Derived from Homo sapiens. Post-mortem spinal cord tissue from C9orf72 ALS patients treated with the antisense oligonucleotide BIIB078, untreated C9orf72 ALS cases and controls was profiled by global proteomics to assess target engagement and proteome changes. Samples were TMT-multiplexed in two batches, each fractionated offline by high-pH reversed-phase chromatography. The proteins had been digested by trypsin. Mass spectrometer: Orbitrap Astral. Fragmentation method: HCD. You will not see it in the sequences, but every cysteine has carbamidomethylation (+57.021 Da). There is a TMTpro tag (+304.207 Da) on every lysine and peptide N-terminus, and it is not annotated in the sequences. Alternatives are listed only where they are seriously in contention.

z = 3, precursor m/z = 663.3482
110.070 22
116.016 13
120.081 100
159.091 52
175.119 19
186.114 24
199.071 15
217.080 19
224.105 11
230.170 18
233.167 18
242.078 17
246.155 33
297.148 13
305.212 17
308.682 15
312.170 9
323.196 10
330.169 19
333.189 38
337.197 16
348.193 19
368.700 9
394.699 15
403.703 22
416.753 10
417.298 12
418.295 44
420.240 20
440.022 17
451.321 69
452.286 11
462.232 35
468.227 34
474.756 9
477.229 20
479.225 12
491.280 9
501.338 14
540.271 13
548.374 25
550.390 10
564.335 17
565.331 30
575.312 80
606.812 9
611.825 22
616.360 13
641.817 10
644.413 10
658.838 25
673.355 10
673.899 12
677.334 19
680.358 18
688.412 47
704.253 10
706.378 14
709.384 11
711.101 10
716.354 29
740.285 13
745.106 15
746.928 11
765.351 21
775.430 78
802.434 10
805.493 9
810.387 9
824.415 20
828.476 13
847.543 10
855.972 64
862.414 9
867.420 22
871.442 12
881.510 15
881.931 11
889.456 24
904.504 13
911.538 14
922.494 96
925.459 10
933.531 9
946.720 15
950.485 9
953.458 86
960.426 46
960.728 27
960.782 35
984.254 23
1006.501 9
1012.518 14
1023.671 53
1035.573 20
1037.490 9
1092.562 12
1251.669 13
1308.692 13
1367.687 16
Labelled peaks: 175.12 [y1+], 246.16 [y2+], 333.19 [y3+], 462.23 [y4+], 575.31 [y5+], 688.41 [y6+], 775.43 [y7+], 922.49 [y8+], 1035.57 [y9+], 1251.67 [y11+], 1308.69 [y12+], 418.30 [b1+], 565.33 [b2+], 680.36 [b3+], 824.42 [b5+], 953.46 [b6+], 904.50 [y8-H2O+], 501.34 [b2-CH4SO+], 616.36 [b3-CH4SO+], 889.46 [b6-CH4SO+], 925.46 [a6+], 348.19 [internal-IFS], 120.08 [imm(F)], 305.21 [intact tag]
Peptide matches: {"LM[Oxidation]DGSEIFSLLESAR": 0.99}
PTMs: oxidation on M2; Monoisotopic mass: 1987.0257 Da; Error: -1.5 ppm; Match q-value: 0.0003; Source protein: Band 4.1-like protein 3 (EPB41L3, Q9Y2J2); Protein positions: 792-806; Species: Homo sapiens; Precursor neutral mass: 1987.023 Da